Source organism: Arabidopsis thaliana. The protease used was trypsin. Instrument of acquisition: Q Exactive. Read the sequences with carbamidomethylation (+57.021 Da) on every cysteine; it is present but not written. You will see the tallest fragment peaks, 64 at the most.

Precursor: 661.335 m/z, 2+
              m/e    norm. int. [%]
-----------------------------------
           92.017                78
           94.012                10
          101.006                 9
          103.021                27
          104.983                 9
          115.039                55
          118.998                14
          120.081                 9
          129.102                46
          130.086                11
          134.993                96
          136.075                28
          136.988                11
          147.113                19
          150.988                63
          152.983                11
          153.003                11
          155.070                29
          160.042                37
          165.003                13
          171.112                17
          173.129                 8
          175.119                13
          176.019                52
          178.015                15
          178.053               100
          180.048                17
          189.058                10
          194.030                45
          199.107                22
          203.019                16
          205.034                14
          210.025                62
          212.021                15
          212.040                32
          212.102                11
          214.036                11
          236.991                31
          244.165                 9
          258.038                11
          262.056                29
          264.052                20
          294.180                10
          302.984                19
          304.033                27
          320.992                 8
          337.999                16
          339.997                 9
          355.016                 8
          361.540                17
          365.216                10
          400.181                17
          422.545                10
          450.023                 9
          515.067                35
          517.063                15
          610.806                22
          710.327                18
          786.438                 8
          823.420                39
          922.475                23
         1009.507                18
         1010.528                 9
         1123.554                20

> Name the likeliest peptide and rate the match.
TPNSVLSEEAFK (99%)

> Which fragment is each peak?
ion	m/z
imm F	120.081
y1-H2O	129.102
y1-NH3	130.086
y1	147.113
a2	171.112
b2	199.107
y2	294.180
y3	365.216
b4	400.181
y11++	610.806
y6	710.327
y7	823.420
y8	922.475
y9	1009.507
y10	1123.554

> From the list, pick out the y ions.
y1, y2, y3, y6, y7, y8, y9, y10 and y11.

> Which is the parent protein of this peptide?
DEAD-box ATP-dependent RNA helicase 3, chloroplastic (RH3, Q8L7S8), residues 64 to 75; it is shared, with other genes numbering 2.

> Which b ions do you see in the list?
b2 and b4.